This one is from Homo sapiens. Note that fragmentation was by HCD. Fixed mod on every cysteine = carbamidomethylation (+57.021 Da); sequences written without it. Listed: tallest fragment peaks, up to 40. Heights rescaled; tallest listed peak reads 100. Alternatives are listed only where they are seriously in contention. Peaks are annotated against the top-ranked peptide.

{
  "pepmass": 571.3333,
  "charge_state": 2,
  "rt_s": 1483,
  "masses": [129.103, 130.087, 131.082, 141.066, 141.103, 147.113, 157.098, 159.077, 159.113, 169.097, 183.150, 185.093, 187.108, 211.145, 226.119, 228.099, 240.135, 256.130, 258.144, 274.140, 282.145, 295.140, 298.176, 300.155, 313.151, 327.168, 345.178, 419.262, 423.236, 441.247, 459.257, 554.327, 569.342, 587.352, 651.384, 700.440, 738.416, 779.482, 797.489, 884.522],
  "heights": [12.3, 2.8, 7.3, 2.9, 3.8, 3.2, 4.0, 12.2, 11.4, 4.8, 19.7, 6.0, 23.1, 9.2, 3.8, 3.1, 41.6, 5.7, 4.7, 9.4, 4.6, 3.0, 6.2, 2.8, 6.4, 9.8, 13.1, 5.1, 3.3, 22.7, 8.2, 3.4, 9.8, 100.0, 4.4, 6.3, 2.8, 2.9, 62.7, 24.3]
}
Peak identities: y1-H2O 129.103, y1-NH3 130.087, a2 131.082, b2-H2O 141.066, internal PA-CO 141.103, y1 147.113, internal SP-CO 157.098, b2 159.077, internal SV-CO 159.113, internal PA 169.097, internal PI-CO 183.150, internal SP 185.093, internal SV 187.108, internal PI 211.145, internal PAG 226.119, b3-H2O 240.135, internal SVS-H2O 256.130, b3 258.144, internal SVS 274.140, internal SPI 298.176, internal PAGS 313.151, b4-H2O 327.168, b4 345.178, y4 419.262, internal PAGSK 441.247, y6-H2O 569.342, y6 587.352, y7 700.440, y8-H2O 779.482, y8 797.489, y9 884.522
First choice: ASVSPIPAGSKK
Certainty: almost certain
Mass error: +1.6 ppm; Explained intensity: 93%; Backbone bonds with an ion: 7 of 11; Protein: Cytoplasmic dynein 1 light intermediate chain 1 (DYNC1LI1, Q9Y6G9); Position in protein: 418-429; Neutral mass: 1140.652 Da; Stretches of unproven order: A1-S2, P7-A8, G9-K11